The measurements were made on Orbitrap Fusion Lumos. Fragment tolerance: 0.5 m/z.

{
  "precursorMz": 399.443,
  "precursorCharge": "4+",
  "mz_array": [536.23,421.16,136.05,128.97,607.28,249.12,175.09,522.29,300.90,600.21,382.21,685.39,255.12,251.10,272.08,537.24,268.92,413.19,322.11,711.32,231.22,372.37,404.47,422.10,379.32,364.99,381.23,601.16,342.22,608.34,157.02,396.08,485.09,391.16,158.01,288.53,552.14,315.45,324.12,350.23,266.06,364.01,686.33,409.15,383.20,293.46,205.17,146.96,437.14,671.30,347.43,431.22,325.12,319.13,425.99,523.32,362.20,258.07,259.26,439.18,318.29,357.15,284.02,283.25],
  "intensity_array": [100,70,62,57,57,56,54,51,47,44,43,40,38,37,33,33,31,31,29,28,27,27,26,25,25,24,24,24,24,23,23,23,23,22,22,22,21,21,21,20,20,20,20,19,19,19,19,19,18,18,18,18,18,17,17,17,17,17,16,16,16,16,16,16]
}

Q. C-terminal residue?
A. Arginine [R].

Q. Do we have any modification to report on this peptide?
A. Yes. Reportable: oxidation on M4 and oxidation on M12.

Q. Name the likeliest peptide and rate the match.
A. KHIM[+15.9949]GQNVADYM[+15.9949]R [0.99]

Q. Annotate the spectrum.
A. imm. Y 136.05, y(1) 175.09, b(2)-17 249.12, b(2) 266.06, y(2) 322.11, b(3)-17 362.20, b(7)^2 413.19, y(3) 485.09, y(4) 600.21, y(5) 671.30, b(6) 711.32

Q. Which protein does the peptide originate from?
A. Large ribosomal subunit protein uL18 (Rpl5, P47962), residues 197 to 209.

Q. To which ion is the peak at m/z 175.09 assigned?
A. m/z 175.09 is identified as y(1), representing the last residue (R), charge 1+.

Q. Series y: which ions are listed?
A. y1, y2, y3, y4 and y5.

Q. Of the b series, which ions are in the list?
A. b2, b6 and b7.